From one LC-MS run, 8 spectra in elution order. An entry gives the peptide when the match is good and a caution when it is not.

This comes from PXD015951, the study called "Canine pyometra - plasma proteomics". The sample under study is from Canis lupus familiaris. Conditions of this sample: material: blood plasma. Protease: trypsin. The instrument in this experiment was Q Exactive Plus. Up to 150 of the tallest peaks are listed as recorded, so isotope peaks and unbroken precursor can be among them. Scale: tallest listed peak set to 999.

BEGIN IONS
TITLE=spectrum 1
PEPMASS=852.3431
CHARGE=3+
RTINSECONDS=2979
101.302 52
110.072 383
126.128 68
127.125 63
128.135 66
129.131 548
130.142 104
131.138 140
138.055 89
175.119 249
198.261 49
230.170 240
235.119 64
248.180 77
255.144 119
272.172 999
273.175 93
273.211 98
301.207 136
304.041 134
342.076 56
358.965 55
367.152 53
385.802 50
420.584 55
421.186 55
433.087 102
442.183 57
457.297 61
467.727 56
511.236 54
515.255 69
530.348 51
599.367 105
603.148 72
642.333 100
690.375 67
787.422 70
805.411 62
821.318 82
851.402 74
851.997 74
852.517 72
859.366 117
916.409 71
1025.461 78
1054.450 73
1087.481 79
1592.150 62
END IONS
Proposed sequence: unidentified

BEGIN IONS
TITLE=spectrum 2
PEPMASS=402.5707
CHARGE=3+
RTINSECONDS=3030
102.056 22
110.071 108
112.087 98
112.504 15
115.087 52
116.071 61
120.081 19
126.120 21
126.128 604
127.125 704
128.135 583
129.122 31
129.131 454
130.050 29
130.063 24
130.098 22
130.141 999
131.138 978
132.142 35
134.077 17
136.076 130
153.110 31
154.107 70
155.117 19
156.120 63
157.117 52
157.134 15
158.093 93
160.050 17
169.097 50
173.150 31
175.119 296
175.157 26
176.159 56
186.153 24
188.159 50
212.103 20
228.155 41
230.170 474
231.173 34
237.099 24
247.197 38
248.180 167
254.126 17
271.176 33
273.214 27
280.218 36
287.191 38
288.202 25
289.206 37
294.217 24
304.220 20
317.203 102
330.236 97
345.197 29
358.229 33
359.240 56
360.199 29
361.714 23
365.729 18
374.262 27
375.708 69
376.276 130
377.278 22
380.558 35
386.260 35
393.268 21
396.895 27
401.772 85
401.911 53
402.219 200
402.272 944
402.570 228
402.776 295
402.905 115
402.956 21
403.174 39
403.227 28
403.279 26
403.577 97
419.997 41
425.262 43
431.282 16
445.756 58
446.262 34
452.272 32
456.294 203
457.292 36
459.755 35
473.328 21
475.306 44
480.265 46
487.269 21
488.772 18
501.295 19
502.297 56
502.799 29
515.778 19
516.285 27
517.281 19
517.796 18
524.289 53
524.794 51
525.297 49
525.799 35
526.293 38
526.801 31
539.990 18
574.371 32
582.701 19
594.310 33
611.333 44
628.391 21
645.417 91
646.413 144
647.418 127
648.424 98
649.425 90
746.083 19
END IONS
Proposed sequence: [TMT6plex]-SYNRPALR
Confidence in the match: 95%
Peak assignments: 112.087 is imm. R-NH3 | 126.120 is tag reporter | 126.128 is tag reporter | 127.125 is tag reporter | 128.135 is tag reporter | 129.131 is tag reporter | 130.141 is tag reporter | 131.138 is tag reporter | 132.142 is tag reporter isotope | 136.076 is imm. Y | 158.093 is y1-NH3 | 175.119 is y1 | 230.170 is cleaved tag | 231.173 is cleaved tag isotope | 271.176 is y2-NH3 | 288.202 is y2 | 289.206 is a1 | 317.203 is b1 | 359.240 is y3 | 375.708 is b4²⁺ | 396.895 is prec-NH3³⁺ | 402.570 is prec³⁺ | 402.905 is prec³⁺ isotope | 452.272 is a2 | 456.294 is y4 | 459.755 is b6²⁺ | 480.265 is b2 | 594.310 is b3

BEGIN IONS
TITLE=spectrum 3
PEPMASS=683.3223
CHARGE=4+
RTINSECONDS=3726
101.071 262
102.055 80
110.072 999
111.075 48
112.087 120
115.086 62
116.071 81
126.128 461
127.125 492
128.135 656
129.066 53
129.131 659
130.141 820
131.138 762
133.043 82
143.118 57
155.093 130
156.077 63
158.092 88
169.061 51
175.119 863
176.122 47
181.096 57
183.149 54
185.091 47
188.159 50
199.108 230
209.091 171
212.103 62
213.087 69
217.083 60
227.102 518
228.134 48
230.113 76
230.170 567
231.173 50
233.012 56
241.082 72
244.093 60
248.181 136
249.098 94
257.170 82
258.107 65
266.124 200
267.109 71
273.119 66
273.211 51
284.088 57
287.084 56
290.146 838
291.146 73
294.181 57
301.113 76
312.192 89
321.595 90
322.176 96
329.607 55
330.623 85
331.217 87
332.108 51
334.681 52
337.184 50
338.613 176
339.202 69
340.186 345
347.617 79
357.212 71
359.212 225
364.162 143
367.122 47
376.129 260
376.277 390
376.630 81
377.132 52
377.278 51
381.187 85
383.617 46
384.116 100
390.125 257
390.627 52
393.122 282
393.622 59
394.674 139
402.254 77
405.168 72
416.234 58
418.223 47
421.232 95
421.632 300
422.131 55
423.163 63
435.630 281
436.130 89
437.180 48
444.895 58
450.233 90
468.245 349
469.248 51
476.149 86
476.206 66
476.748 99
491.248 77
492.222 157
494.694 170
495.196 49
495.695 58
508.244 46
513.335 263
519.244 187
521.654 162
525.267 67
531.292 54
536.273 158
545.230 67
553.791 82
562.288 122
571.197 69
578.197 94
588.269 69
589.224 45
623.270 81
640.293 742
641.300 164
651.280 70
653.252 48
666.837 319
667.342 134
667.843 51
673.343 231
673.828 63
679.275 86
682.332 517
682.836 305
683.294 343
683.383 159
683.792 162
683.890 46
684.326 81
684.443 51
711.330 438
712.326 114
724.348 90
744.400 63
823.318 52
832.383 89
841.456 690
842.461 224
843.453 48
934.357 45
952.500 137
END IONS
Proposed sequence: no confident match

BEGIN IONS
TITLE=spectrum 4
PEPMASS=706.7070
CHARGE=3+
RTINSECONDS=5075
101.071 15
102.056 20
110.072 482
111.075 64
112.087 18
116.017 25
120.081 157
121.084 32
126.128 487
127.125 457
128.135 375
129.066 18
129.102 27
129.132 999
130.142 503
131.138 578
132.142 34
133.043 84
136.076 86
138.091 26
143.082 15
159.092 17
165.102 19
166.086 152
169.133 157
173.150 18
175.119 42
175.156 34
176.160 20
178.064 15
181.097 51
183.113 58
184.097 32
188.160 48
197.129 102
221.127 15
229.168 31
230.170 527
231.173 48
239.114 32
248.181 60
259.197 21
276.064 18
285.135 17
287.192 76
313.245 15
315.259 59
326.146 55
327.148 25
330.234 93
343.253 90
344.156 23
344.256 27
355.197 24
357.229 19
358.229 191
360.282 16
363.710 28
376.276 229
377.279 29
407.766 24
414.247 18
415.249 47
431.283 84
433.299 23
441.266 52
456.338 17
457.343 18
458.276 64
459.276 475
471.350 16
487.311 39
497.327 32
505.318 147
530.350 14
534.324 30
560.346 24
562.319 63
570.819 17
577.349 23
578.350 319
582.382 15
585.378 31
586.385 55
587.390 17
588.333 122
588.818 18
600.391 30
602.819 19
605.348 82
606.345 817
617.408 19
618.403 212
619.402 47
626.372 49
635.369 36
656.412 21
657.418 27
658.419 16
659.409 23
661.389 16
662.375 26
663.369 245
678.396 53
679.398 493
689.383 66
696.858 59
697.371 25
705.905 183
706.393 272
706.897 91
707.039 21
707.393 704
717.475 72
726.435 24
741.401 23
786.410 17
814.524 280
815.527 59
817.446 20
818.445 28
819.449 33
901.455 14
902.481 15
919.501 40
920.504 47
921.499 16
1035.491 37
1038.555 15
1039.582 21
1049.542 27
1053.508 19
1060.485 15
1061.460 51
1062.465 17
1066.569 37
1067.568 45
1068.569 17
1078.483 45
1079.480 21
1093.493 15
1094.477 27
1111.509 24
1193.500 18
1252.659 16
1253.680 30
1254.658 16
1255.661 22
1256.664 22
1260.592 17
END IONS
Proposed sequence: unknown

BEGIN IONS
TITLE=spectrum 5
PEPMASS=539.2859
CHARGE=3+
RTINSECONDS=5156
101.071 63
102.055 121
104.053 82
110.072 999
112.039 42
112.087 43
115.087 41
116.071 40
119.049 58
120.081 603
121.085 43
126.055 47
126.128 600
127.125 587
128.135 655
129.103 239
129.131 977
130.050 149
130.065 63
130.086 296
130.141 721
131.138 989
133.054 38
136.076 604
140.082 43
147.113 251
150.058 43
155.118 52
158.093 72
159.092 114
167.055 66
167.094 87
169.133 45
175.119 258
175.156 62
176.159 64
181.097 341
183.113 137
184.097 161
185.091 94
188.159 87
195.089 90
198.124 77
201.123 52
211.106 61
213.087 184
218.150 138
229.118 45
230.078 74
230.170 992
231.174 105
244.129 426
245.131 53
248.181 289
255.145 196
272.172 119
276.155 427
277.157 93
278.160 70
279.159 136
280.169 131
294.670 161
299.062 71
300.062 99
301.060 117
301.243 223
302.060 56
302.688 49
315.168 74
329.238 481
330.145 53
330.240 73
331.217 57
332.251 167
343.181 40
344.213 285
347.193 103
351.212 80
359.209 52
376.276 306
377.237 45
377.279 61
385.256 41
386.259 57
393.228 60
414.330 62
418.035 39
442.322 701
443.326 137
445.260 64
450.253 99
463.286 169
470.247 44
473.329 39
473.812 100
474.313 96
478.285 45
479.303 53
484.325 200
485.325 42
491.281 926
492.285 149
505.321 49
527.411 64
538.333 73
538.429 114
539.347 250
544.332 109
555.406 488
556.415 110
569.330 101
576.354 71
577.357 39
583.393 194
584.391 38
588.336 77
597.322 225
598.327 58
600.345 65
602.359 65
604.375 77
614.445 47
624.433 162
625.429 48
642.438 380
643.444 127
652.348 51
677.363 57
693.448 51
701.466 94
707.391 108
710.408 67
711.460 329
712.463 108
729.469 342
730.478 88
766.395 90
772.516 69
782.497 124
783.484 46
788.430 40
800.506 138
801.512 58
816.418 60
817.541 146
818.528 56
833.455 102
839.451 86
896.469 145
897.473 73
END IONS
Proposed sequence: unassigned

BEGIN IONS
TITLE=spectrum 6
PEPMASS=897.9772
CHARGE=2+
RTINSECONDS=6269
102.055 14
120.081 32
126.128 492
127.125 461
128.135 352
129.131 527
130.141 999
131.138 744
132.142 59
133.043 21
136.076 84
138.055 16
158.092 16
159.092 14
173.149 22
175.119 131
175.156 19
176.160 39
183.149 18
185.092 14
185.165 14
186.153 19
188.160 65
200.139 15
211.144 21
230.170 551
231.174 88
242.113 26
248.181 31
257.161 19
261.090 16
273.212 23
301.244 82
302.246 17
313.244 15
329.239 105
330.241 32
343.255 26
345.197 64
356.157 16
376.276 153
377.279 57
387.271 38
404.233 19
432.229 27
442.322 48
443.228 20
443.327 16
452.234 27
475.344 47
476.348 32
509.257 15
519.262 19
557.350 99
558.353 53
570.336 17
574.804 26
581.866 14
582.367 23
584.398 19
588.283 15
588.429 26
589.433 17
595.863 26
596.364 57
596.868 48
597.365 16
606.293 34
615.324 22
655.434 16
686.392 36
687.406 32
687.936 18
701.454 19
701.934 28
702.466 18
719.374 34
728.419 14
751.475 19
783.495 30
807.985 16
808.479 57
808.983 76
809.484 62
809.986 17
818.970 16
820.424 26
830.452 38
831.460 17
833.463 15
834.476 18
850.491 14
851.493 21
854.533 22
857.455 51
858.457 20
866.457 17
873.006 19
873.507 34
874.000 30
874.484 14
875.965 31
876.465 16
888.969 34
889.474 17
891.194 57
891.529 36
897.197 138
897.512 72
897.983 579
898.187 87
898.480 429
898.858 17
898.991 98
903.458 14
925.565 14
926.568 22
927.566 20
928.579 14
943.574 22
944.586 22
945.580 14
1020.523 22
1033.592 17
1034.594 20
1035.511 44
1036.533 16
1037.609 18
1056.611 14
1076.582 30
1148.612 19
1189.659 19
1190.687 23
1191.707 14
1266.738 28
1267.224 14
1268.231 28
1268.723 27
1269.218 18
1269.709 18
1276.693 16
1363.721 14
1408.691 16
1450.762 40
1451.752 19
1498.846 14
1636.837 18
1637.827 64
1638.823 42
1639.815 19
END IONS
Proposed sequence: [TMT6plex]-DSSSLTTNIMELVR
Confidence in the match: 99%
Peak assignments: 102.055 is imm. E | 126.128 is tag reporter | 127.125 is tag reporter | 128.135 is tag reporter | 129.131 is tag reporter | 130.141 is tag reporter | 131.138 is tag reporter | 132.142 is tag reporter isotope | 158.092 is y1-NH3 | 175.119 is y1 | 230.170 is cleaved tag | 231.174 is cleaved tag isotope | 257.161 is y2-NH3 | 345.197 is b1 | 387.271 is y3 | 404.233 is a2 | 432.229 is b2 | 519.262 is b3 | 588.283 is b4-H2O | 606.293 is b4 | 719.374 is b5 | 820.424 is b6 | 857.455 is y7-NH3 | 858.457 is y7-NH3 isotope | 874.484 is y7 | 888.969 is prec-H2O²⁺ | 889.474 is prec-H2O²⁺ isotope | 897.983 is prec²⁺ | 898.480 is prec²⁺ isotope | 903.458 is b7-H2O | 1035.511 is b8 | 1076.582 is y9 | 1148.612 is b9 | 1189.659 is y10 | 1276.693 is y11 | 1363.721 is y12 | 1408.691 is b11 | 1450.762 is y13

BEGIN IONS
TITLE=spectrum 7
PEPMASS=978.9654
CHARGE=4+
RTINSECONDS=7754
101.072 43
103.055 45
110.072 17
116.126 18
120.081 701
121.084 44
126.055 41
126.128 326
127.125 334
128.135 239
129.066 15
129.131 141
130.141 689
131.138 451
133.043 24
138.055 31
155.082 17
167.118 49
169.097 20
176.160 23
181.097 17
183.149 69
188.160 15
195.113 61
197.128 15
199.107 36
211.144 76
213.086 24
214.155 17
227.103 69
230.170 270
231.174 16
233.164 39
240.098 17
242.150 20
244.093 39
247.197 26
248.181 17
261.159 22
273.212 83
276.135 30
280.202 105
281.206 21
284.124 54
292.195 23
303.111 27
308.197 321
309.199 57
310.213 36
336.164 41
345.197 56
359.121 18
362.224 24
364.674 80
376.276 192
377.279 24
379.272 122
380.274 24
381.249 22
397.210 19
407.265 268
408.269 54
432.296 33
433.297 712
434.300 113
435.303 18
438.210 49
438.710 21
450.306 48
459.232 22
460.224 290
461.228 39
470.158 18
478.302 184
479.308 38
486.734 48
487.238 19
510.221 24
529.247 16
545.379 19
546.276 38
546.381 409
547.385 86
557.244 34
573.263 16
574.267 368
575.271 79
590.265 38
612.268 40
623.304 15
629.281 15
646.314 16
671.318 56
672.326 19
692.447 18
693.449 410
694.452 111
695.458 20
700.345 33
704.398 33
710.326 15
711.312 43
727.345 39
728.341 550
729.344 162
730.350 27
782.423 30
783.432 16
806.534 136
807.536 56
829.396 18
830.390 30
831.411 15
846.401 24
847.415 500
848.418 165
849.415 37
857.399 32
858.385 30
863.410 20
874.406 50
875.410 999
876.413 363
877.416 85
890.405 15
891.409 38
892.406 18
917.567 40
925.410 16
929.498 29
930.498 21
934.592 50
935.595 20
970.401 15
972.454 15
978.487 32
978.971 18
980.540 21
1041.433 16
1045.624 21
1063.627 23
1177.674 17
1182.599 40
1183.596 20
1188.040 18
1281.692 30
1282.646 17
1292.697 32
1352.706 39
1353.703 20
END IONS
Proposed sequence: none found

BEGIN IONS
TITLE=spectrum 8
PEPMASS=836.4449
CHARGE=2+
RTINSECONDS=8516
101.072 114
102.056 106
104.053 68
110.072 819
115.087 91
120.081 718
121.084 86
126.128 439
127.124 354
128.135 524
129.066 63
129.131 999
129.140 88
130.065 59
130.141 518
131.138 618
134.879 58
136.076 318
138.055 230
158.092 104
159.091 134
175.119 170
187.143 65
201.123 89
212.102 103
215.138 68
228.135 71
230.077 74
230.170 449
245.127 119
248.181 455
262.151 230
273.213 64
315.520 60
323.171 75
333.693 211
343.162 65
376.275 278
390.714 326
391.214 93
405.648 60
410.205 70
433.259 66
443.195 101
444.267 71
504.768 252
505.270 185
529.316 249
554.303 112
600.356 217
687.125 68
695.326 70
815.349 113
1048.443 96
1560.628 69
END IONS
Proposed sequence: no confident match